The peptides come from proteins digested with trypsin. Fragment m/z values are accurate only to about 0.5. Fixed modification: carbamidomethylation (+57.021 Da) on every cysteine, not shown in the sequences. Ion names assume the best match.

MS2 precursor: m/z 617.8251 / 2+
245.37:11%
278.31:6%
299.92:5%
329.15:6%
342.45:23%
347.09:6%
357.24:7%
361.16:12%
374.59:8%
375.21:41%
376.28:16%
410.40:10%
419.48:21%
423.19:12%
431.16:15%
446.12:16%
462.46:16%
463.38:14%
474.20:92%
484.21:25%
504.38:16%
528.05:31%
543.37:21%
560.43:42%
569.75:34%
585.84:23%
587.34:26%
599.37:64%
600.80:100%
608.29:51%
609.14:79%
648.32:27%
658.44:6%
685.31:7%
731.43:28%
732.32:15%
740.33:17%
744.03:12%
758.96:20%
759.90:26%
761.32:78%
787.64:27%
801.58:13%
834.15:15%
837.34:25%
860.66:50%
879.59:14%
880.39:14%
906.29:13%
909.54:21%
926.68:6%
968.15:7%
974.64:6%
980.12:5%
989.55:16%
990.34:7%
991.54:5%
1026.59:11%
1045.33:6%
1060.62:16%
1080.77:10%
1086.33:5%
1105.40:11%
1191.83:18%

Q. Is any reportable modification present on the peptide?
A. The answer is yes: an acetaldehyde adduct on the N-terminus.

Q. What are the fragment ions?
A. 474.20 -> y4 or b4, 609.14 -> precursor-H2O^2, 761.32 -> y7 or b7, 860.66 -> y8, 375.21 -> b3, 648.32 -> y6, 587.34 -> b5, 1060.62 -> b10, 361.16 -> y3, 357.24 -> b3-H2O, 347.09 -> a3

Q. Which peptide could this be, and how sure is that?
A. [Delta:H(2)C(2)]-QGYVLSSIEGR (confidence 90%)

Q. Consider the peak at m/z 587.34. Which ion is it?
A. Peak m/z 587.34 -> b5: the first 5 residues (QGYVL), charge 1+.

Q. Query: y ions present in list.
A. y3, y6 and y8.

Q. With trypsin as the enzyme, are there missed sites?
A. There are none.

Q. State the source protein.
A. Mitotic checkpoint protein BUB3 (BUB3, O43684), residues 192 to 202.